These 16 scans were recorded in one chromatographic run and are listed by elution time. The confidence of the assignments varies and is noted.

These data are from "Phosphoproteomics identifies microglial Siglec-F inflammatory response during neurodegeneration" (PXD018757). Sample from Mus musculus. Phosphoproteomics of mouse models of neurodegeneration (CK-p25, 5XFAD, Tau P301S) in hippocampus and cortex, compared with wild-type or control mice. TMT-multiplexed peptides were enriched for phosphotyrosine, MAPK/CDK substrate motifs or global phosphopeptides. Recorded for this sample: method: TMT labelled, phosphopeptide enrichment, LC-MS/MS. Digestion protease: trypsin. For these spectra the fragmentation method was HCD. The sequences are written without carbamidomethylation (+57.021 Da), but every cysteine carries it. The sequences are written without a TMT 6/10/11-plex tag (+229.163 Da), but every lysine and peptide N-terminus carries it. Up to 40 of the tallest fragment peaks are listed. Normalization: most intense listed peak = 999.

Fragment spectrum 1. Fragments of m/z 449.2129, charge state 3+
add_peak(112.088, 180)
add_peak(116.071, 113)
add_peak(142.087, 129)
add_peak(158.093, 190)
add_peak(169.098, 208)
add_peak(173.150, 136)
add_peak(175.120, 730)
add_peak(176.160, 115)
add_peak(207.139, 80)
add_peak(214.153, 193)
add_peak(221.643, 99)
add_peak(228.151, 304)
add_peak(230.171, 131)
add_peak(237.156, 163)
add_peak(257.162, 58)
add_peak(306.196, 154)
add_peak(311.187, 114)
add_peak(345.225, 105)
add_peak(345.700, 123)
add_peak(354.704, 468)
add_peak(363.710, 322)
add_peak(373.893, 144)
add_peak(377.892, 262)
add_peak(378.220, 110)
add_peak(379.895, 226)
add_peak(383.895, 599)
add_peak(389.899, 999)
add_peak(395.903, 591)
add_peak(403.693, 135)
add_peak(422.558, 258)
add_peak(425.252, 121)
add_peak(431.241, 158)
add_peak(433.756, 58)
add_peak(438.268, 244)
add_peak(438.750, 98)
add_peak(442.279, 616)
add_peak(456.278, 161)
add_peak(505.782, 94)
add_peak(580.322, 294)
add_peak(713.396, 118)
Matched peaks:
175.120: y1
345.225: y3
442.279: y4
221.643: y4 2+
237.156: b2 2+
158.093: y1-NH3
257.162: y2-NH3
425.252: y4-NH3
456.278: b2-NH3
228.151: b2-H2O 2+
403.693: b5-H3PO4 2+
112.088: R-NH3 immonium
230.171: whole tag
Best candidate: SRPS[Phospho]S[Phospho]PAVR (confidence 0.70) / S[Phospho]RPSS[Phospho]PAVR (confidence 0.25)

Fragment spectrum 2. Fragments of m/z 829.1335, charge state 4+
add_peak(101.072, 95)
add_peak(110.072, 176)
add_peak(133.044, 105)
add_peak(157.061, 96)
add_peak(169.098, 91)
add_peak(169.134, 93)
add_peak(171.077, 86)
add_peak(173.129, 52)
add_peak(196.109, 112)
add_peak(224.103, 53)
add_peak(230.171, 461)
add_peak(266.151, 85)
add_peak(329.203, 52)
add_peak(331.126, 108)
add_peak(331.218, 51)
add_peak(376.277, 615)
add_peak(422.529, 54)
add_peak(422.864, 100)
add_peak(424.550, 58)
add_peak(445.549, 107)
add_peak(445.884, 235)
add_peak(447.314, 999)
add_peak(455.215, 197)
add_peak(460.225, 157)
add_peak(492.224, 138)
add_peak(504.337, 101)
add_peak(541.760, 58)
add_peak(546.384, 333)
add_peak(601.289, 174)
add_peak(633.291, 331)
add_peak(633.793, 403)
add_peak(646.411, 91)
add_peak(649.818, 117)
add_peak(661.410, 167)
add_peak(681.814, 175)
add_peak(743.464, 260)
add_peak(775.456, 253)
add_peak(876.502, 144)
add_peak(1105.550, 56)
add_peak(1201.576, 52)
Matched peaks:
376.277: y1
447.314: y2
546.384: y3
661.410: y4
775.456: y5
876.502: y6
492.224: b6 2+
541.760: b7 2+
633.291: b10-H3PO4 2+
681.814: b11-H3PO4 2+
169.098: int(PA)
266.151: int(PPA)
331.126: int(TND)
101.072: Q immonium
110.072: H immonium
133.044: C(cam) immonium
230.171: whole tag
633.793: b10-H3PO4 2+ isotope
Best candidate: GM[Oxidation]HM[Oxidation]HQVGGS[Phospho]PPASSTSSCSLTNDVAK (confidence 0.90)
Matched intensity: 67% | Bonds covered: 8 of 26 | Order taken from the database: G1-Q6, G8-L21

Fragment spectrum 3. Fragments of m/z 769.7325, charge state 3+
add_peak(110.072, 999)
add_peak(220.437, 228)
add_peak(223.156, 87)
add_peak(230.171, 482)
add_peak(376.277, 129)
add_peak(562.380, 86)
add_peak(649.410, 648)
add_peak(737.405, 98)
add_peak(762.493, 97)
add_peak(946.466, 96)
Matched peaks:
376.277: y1
562.380: y3
649.410: y4
762.493: y5
946.466: b7-H3PO4
110.072: H immonium
230.171: whole tag
Best candidate: DQTTS[Phospho]TTHINHISSVK (confidence 0.25) / DQT[Phospho]TSTTHINHISSVK (confidence 0.20) / DQTT[Phospho]STTHINHISSVK (confidence 0.15) / DQTTST[Phospho]THINHISSVK (confidence 0.15) / something unlisted (confidence 0.25)

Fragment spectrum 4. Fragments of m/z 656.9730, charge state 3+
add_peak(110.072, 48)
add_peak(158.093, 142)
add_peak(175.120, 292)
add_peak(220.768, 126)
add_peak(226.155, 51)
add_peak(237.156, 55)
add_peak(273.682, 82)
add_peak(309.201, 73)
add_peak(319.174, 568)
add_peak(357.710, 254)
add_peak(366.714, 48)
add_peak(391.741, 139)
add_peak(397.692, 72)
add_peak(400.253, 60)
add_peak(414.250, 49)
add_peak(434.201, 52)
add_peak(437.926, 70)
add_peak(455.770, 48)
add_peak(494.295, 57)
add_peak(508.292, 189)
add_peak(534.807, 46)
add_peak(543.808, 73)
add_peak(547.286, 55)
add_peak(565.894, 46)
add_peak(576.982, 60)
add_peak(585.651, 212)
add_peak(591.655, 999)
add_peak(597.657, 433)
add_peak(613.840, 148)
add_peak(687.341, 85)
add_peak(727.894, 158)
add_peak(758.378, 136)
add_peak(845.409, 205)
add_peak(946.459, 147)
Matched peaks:
175.120: y1
319.174: y3
434.201: y4
547.286: y5
237.156: b2 2+
158.093: y1-NH3
687.341: y7-H3PO4
758.378: y8-H3PO4
845.409: y9-H3PO4
946.459: y10-H3PO4
357.710: b5-H3PO4 2+
397.692: b5-H2O 2+
414.250: b6-H3PO4 2+
508.292: b8-H3PO4 2+
543.808: b9-H3PO4 2+
Best candidate: SRTAS[Phospho]LTSAAS[Phospho]IDGSR (confidence 0.55) / SRT[Phospho]ASLTSAAS[Phospho]IDGSR (confidence 0.25) / S[Phospho]RTASLTSAAS[Phospho]IDGSR (confidence 0.15)

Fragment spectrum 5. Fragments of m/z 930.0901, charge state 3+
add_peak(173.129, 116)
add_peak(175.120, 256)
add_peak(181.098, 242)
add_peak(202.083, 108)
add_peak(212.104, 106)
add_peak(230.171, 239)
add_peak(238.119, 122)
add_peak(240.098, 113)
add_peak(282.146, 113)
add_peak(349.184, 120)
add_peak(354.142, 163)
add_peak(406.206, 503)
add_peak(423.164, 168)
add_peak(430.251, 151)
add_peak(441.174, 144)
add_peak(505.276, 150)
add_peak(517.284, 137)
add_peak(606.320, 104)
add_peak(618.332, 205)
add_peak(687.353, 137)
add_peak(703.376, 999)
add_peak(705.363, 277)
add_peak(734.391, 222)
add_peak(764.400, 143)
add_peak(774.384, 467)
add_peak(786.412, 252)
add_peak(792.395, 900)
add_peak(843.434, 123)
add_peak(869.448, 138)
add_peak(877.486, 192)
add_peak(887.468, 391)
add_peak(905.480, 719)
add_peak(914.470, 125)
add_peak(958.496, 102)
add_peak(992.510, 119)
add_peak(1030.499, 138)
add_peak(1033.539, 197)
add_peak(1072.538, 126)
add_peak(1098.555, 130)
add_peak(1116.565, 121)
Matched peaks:
175.120: y1
349.184: y3
406.206: y4
505.276: y5
606.320: y6
703.376: y7
430.251: b2
517.284: b3
618.332: b4
705.363: b5
792.395: b6
905.480: b7
992.510: b8
786.412: y8-H3PO4
958.496: y10-H3PO4
1116.565: y12-H3PO4
687.353: b5-H2O
774.384: b6-H2O
887.468: b7-H2O
764.400: a6
877.486: a7
202.083: int(NS)
230.171: whole tag
Best candidate: AESTSSISS[Phospho]TNSLSAATT[Phospho]PTVGSSR (confidence 0.45) / AESTSSISSTNS[Phospho]LSAATT[Phospho]PTVGSSR (confidence 0.25) / AESTSSISST[Phospho]NSLSAATT[Phospho]PTVGSSR (confidence 0.25)

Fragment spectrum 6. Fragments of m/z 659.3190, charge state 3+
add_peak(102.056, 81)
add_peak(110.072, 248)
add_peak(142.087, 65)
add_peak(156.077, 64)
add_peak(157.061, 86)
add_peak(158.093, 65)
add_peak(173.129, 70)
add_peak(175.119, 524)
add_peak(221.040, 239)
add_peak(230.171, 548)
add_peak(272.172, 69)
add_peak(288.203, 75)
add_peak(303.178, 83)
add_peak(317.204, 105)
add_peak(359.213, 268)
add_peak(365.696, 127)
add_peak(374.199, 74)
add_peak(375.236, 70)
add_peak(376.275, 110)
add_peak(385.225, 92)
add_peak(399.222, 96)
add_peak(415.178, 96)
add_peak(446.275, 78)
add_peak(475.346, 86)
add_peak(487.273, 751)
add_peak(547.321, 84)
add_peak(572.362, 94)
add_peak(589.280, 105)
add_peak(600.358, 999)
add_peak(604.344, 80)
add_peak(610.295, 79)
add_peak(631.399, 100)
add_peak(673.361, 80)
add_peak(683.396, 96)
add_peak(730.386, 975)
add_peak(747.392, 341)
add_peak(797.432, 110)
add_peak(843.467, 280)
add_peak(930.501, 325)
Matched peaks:
175.119: y1
288.203: y2
375.236: y3
446.275: y4
547.321: y5
604.344: y6
359.213: b1
487.273: b2
600.358: b3
747.392: b4
158.093: y1-NH3
673.361: y7-H3PO4
730.386: y8-H3PO4
365.696: y8-H3PO4 2+
843.467: y9-H3PO4
930.501: y10-H3PO4
683.396: b4-CH4SO
572.362: a3
102.056: E immonium
230.171: whole tag
Best candidate: EQLM[Oxidation]NSSLGS[Phospho]GTASLR (confidence 0.99)
Matched intensity: 75% | Bonds covered: 10 of 15 | Order taken from the database: N5-S10

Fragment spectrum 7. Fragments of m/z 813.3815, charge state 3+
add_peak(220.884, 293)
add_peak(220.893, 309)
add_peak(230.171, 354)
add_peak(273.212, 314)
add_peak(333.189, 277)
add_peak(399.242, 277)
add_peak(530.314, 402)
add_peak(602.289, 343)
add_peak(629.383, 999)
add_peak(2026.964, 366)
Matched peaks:
333.189: y3
602.289: y6
530.314: b4
629.383: b5
273.212: a1
230.171: whole tag
Best candidate: AAASVVS[Phospho]GPPVASDCASPGDSAR (confidence 0.35) / AAASVVSGPPVASDCAS[Phospho]PGDSAR (confidence 0.25) / something unlisted (confidence 0.40)

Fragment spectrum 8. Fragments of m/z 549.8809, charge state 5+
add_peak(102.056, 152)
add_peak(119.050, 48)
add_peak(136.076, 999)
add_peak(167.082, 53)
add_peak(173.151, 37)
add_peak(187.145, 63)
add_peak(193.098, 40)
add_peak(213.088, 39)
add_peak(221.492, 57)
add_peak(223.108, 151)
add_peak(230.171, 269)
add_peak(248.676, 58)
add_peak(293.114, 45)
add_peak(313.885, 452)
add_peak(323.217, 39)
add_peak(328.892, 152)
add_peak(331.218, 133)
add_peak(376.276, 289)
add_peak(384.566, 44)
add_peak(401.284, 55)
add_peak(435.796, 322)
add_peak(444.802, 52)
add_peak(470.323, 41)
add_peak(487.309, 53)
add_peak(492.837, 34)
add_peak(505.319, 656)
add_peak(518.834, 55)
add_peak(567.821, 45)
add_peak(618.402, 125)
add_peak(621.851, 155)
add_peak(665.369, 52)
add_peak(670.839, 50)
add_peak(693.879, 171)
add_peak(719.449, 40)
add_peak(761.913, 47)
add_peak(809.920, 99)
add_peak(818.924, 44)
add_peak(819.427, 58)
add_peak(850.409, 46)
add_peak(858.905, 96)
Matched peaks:
376.276: y1
505.319: y2
618.402: y3
719.449: y4
331.218: b1
401.284: b3 2+
670.839: b7 2+
487.309: y2-H2O
435.796: b4-H3PO4 2+
621.851: b7-H3PO4 2+
665.369: b8-H3PO4 2+
693.879: b9-H3PO4 2+
818.924: b11-H3PO4 2+
858.905: b11-H2O 2+
293.114: int(YE)
102.056: E immonium
136.076: Y immonium
230.171: whole tag
819.427: b11-H3PO4 2+ isotope
Best candidate: TIKS[Phospho]PCDSGYSYETIEK (confidence 0.99)
Matched intensity: 69% | Bonds covered: 7 of 16 | Order taken from the database: I2-K3, S4-D7, S8-E13

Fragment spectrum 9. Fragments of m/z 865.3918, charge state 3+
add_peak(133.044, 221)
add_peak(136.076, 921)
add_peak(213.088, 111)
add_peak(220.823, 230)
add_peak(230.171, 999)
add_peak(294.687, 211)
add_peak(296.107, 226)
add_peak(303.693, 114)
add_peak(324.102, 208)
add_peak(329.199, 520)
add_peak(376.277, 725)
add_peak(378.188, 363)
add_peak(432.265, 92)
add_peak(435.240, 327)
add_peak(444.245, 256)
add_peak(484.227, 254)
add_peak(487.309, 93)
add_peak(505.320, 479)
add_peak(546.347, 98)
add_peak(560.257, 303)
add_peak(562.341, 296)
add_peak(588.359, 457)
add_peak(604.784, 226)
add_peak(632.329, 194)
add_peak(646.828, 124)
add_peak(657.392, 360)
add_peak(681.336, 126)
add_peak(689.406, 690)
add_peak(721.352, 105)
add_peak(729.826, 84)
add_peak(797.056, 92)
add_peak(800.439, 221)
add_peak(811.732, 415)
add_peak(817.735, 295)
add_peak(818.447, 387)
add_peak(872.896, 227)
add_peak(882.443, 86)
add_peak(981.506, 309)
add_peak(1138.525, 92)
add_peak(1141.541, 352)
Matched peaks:
376.277: y1
505.320: y2
882.443: y5
432.265: b2
294.687: b3 2+
378.188: b4 2+
484.227: b6 2+
487.309: y2-H2O
588.359: y3-CH4SO
689.406: y4-CH4SO
818.447: y5-CH4SO
981.506: y6-CH4SO
1141.541: y7-CH4SO
657.392: b4-H3PO4
329.199: b4-H3PO4 2+
435.240: b6-H3PO4 2+
604.784: b9-H2O 2+
213.088: int(PD)
296.107: int(YC-CO)
324.102: int(YC)
133.044: C(cam) immonium
136.076: Y immonium
230.171: whole tag
Best candidate: TTRS[Phospho]PDTSAYCYETM[Oxidation]EK (confidence 0.90)
Matched intensity: 72% | Bonds covered: 7 of 16 | Order taken from the database: T1-T2, P5-D6, T7-Y12, E13-M15

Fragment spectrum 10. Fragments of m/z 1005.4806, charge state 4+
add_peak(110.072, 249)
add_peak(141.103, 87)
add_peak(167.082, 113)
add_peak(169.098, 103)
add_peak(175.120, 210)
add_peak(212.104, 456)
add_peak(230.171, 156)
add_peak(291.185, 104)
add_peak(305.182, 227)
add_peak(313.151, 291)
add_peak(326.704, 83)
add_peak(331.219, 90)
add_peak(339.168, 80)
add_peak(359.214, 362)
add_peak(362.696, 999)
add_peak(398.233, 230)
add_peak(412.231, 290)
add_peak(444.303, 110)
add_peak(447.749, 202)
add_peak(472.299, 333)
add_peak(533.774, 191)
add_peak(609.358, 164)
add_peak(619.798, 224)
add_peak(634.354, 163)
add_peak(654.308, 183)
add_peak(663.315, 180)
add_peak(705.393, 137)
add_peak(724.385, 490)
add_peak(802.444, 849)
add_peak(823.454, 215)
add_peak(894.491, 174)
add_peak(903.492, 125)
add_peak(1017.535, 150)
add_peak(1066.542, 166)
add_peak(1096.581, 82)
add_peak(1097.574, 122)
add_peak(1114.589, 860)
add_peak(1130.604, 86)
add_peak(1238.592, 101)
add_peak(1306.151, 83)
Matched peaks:
175.120: y1
634.354: y6
705.393: y7
802.444: y8
903.492: y9
1017.535: y10
1114.589: y11
359.214: b1
472.299: b2
609.358: b3
305.182: b3 2+
724.385: b4
362.696: b4 2+
823.454: b5
412.231: b5 2+
894.491: b6
447.749: b6 2+
1066.542: b8
533.774: b8 2+
1238.592: b10
619.798: b10 2+
663.315: b11 2+
1096.581: y11-H2O
654.308: b11-H2O 2+
331.219: a1
444.303: a2
141.103: int(PA-CO)
169.098: int(PA)
212.104: int(PN)
313.151: int(PNT)
110.072: H immonium
230.171: whole tag
Best candidate: EIHDVAGDGDSLGS[Phospho]PGPTRS[Phospho]PSLGNVPNTPASTISAR (confidence 0.35) / EIHDVAGDGDS[Phospho]LGSPGPTRS[Phospho]PSLGNVPNTPASTISAR (confidence 0.10) / EIHDVAGDGDSLGS[Phospho]PGPTRSPS[Phospho]LGNVPNTPASTISAR (confidence 0.10) / EIHDVAGDGDSLGSPGPTRS[Phospho]PS[Phospho]LGNVPNTPASTISAR (confidence 0.10) / something unlisted (confidence 0.35)

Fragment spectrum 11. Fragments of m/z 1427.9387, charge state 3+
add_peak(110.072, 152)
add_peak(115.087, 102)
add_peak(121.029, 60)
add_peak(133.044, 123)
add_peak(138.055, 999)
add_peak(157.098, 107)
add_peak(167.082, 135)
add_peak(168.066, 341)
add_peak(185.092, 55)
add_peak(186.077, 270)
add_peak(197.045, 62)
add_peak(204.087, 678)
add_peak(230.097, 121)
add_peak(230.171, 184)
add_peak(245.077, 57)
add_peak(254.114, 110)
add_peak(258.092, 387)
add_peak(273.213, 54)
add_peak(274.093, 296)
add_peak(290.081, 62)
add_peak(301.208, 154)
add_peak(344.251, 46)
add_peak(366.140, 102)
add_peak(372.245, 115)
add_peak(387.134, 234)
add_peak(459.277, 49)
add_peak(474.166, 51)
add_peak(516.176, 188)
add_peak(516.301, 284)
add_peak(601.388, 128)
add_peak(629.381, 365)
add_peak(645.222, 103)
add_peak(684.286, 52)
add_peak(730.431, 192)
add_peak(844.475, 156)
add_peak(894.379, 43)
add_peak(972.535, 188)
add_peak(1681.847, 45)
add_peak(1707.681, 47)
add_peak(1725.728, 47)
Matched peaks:
301.208: b1
372.245: b2
459.277: b3
516.301: b4
629.381: b5
730.431: b6
844.475: b7
972.535: b8
894.379: y8-NH3
273.213: a1
344.251: a2
601.388: a5
387.134: int(PCE)
474.166: int(SPCE)
516.176: int(PCEE)
645.222: int(PCEEE)
110.072: H immonium
133.044: C(cam) immonium
230.171: whole tag
Best candidate: AASGITNQM[Oxidation]SIDELSPCEEEAPSS[Phospho]PAEDEHNQNGNLD (confidence 0.35) / AASGITNQM[Oxidation]SIDELS[Phospho]PCEEEAPSSPAEDEHNQNGNLD (confidence 0.10) / AASGITNQM[Oxidation]SIDELSPCEEEAPS[Phospho]SPAEDEHNQNGNLD (confidence 0.10) / something unlisted (confidence 0.45)

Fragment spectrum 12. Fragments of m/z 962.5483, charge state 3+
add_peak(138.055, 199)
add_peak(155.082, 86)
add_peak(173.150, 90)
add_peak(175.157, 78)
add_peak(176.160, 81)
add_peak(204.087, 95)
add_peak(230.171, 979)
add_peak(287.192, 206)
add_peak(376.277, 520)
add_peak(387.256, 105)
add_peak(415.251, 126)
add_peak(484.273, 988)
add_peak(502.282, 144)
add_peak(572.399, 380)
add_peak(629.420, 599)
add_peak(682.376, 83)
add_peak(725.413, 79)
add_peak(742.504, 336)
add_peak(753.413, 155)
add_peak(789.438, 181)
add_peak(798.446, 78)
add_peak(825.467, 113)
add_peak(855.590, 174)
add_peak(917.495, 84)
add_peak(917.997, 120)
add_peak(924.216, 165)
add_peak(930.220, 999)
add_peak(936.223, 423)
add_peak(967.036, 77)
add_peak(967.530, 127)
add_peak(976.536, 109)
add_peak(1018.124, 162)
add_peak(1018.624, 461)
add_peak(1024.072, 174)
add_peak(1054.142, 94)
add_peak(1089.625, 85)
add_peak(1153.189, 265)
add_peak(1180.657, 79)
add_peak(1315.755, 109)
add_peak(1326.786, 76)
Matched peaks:
376.277: y1
572.399: y3
629.420: y4
742.504: y5
855.590: y6
1018.124: y16 2+
287.192: b1
415.251: b2
502.282: b3
484.273: b3-H2O
682.376: b5-H3PO4
753.413: b6-H3PO4
789.438: b12-H3PO4 2+
917.495: b15-H3PO4 2+
967.036: b16-H3PO4 2+
387.256: a2
155.082: int(PG)
825.467: int(PGPTKD)
230.171: whole tag
917.997: b15-H3PO4 2+ isotope
967.530: b16-H3PO4 2+ isotope
Best candidate: GQSPT[Phospho]APGPTKDQGAVLLGPVK (confidence 0.60) / GQS[Phospho]PTAPGPTKDQGAVLLGPVK (confidence 0.40)

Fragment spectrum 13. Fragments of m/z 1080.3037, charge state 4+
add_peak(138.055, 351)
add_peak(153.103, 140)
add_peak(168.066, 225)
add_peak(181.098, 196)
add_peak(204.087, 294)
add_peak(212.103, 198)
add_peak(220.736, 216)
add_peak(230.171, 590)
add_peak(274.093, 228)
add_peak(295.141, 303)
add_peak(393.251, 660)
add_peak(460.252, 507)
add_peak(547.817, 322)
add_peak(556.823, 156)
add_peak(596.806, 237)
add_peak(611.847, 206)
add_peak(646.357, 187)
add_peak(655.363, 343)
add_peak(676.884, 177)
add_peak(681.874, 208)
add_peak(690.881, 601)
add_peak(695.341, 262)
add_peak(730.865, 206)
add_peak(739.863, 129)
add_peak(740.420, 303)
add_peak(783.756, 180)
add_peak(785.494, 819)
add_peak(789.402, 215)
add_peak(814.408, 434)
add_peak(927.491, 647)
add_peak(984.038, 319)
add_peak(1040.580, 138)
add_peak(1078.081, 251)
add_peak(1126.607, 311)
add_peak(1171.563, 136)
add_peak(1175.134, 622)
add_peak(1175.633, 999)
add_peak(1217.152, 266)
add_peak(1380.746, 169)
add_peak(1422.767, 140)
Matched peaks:
460.252: y4
814.408: y7
927.491: y8
1171.563: y10
984.038: y15 2+
1078.081: y17 2+
1126.607: y18 2+
1175.134: y19 2+
783.756: y19 3+
596.806: b6 2+
739.863: b9 2+
789.402: b10 2+
785.494: b3-H3PO4
393.251: b3-H3PO4 2+
547.817: b6-H3PO4 2+
611.847: b7-H3PO4 2+
655.363: b8-H3PO4 2+
695.341: b8-H2O 2+
1380.746: b9-H3PO4
690.881: b9-H3PO4 2+
730.865: b9-H2O 2+
740.420: b10-H3PO4 2+
212.103: int(PN)
230.171: whole tag
1175.633: y19 2+ isotope
Best candidate: EKS[Phospho]PPDQSAVPNT[Phospho]PPSTPVKLEEDLPQEPTSR (confidence 0.90)
Matched intensity: 75% | Bonds covered: 11 of 31 | Order taken from the database: E1-D6, Q7-A9, P11-T13, S16-T17, P18-E22, E23-D24, P26-E28, P29-R32

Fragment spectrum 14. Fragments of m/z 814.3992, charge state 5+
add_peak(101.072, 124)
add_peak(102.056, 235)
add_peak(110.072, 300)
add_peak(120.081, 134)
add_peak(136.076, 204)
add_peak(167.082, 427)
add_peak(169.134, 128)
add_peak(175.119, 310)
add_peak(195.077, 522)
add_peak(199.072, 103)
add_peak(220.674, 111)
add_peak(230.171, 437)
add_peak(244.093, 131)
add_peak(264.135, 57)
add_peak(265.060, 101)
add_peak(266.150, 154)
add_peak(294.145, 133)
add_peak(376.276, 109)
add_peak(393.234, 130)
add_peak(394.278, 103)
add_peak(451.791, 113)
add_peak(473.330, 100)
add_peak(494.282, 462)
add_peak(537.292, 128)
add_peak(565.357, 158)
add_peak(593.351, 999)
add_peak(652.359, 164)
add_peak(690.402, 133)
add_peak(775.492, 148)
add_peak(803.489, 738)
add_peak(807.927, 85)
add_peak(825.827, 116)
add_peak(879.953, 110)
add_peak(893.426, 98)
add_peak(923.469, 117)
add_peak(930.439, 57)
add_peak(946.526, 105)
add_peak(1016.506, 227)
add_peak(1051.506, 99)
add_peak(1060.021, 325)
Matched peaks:
175.119: y1
394.278: y4 2+
451.791: y5 2+
807.927: y11 2+
879.953: y13 2+
923.469: y14 2+
1016.506: y16 2+
1060.021: y17 2+
393.234: b1
494.282: b2
593.351: b3
690.402: b4
803.489: b5
1051.506: y17-NH3 2+
565.357: a3
775.492: a5
244.093: int(QD)
265.060: int(PS[Phospho])
101.072: Q immonium
102.056: E immonium
120.081: F immonium
136.076: Y immonium
230.171: whole tag
Best candidate: YTVPLPS[Phospho]PVQDSENLSGESGSFYEGTDDKVRR (confidence 0.85) / YTVPLPSPVQDS[Phospho]ENLSGESGSFYEGTDDKVRR (confidence 0.05)
Matched intensity: 67% | Bonds covered: 13 of 31 | Order taken from the database: P6-L15, G17-E18, G20-S21, F22-D27, K29-R31

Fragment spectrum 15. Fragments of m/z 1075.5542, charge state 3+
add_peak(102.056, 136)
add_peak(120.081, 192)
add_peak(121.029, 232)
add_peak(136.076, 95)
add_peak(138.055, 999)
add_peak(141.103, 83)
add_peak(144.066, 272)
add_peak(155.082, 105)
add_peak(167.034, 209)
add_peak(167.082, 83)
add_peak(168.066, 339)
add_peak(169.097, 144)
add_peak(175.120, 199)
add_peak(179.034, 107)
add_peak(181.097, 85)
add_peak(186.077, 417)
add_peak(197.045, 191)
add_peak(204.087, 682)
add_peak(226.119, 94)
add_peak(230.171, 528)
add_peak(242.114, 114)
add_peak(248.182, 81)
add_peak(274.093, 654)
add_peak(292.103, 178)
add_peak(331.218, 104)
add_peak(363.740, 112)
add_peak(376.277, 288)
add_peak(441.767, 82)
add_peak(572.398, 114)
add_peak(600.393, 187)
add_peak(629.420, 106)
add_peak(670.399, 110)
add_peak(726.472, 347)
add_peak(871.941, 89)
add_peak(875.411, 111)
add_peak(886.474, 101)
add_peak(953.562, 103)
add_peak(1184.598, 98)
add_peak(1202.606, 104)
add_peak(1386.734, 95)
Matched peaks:
376.277: y1
572.398: y3
629.420: y4
726.472: y5
363.740: y5 2+
102.056: E immonium
120.081: F immonium
136.076: Y immonium
230.171: whole tag
Best candidate: GPRPGSLDY[Phospho]SSGEGLGLTFGGPSPGPVK (confidence 0.25) / GPRPGSLDYSSGEGLGLTFGGPS[Phospho]PGPVK (confidence 0.25) / something unlisted (confidence 0.50)

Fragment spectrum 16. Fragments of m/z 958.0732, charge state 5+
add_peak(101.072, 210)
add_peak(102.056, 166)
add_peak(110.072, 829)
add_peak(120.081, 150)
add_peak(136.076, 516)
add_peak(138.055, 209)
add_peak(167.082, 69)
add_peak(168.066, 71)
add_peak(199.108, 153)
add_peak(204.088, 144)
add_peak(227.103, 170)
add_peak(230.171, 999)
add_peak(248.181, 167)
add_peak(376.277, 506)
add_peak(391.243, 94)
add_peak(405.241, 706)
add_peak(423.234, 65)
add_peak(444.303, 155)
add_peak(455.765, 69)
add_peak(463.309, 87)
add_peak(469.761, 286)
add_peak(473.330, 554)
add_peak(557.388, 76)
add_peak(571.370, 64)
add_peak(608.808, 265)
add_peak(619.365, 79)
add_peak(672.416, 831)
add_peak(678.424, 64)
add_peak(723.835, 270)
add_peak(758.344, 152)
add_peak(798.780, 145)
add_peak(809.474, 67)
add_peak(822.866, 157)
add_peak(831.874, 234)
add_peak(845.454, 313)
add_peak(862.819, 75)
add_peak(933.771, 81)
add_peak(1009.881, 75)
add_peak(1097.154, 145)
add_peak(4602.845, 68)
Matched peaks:
376.277: y1
473.330: y2
444.303: b2
557.388: b3
672.416: b4
809.474: b5
405.241: b5 2+
469.761: b6 2+
608.808: b8 2+
723.835: b10 2+
831.874: b12 2+
571.370: y6-H3PO4 2+
678.424: y8-H3PO4 2+
758.344: b11-H2O 2+
822.866: b12-H2O 2+
102.056: E immonium
110.072: H immonium
136.076: Y immonium
230.171: whole tag
Best candidate: TLLDHEYDDDSEYNVDSYNM[Oxidation]PVKDVDKELS[Phospho]PK (confidence 0.90)
Matched intensity: 72% | Bonds covered: 10 of 31 | Order taken from the database: T1-L2, Y7-D8, S11-E12, Y13-S30